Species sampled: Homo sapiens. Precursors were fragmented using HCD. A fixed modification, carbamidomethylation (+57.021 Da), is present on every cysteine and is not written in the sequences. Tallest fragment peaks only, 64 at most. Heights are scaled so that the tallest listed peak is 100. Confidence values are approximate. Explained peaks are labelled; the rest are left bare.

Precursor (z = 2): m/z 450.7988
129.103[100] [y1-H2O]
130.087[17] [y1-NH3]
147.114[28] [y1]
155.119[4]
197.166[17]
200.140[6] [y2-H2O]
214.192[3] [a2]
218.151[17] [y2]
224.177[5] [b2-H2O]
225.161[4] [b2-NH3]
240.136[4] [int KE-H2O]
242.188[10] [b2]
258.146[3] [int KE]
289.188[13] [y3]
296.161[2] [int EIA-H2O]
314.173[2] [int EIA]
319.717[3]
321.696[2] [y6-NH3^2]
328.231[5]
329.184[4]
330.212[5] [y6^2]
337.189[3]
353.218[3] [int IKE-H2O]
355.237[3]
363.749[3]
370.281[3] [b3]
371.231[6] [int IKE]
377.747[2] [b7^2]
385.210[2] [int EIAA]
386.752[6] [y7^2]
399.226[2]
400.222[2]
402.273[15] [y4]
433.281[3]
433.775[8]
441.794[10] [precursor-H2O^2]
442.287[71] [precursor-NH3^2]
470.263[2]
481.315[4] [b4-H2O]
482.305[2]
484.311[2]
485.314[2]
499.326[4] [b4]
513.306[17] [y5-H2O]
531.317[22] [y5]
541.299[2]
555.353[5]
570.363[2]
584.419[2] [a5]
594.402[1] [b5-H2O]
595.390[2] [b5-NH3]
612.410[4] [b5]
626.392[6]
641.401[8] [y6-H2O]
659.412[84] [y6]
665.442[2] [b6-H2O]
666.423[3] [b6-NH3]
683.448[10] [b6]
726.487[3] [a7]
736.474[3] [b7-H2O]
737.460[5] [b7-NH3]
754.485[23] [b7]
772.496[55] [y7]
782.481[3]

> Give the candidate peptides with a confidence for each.
1. KIKEIAAK: confident